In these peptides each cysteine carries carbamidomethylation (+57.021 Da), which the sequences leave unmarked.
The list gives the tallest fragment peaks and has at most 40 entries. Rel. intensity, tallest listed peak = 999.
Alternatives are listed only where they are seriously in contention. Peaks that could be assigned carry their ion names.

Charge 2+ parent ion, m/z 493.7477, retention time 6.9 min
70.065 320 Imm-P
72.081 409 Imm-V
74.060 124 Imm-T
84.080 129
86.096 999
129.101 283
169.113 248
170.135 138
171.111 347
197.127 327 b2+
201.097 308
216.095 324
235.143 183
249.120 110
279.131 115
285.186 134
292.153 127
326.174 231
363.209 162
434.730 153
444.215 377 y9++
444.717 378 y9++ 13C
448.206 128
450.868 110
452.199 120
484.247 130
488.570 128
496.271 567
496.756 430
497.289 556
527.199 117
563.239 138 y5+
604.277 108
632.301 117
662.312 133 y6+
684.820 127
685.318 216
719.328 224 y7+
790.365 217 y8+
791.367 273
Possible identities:
* VPAGVDTGDR | 99%
PTMs: none; Elemental formula: C40H67N13O16; Monoisotopic mass: 985.4829 Da; Precursor error: -2.1 ppm; Matched intensity: 27%; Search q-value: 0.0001; From protein: Chaperone protein DnaJ (dnaJ, A0ABR6V354); Location: 219-228; Protein's organism: Pseudomonas taiwanensis; Observed mass: 985.481 Da; Residues whose order the peaks leave open: D6-R10

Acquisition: The sample was prepared from Pseudomonas taiwanensis. Digestion was done with trypsin. Analysis was carried out on 6550 iFunnel Q-TOF LC/MS.